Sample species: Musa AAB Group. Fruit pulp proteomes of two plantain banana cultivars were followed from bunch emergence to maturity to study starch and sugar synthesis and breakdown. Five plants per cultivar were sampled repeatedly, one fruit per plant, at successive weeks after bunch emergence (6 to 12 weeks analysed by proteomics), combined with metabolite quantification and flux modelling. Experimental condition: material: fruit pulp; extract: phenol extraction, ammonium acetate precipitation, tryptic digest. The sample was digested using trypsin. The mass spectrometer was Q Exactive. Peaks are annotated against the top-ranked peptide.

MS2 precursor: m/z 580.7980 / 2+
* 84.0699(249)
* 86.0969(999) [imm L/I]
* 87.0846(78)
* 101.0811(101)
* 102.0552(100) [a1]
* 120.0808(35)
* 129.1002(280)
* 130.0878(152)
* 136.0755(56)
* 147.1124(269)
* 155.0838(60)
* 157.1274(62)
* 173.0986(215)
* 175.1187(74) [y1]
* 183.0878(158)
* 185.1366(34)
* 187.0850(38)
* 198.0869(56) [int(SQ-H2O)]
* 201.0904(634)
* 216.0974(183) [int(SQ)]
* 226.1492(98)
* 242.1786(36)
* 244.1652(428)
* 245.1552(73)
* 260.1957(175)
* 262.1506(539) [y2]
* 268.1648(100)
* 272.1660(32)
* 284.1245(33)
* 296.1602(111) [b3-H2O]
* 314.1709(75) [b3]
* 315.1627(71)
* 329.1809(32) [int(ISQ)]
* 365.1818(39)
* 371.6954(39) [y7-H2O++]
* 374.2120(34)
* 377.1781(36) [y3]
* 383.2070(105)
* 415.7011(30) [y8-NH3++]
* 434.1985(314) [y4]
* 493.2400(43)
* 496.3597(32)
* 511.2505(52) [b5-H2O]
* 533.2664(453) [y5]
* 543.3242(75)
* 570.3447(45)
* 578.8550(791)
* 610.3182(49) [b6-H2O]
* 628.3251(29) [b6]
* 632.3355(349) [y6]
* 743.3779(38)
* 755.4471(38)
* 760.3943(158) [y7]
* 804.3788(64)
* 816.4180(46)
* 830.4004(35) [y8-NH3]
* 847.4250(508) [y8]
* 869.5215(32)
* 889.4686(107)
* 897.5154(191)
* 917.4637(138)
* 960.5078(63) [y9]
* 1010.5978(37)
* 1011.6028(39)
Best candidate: EAISQVVGDSR
Certainty: almost certain, 99%
Modified residues: none | Formula: C47H81N15O19 | Calculated monoisotopic mass: 1159.5833 Da | Share of listed intensity explained: 44% | Backbone bonds with an ion: 9 of 10 | Residues whose order the peaks leave open: E1-A2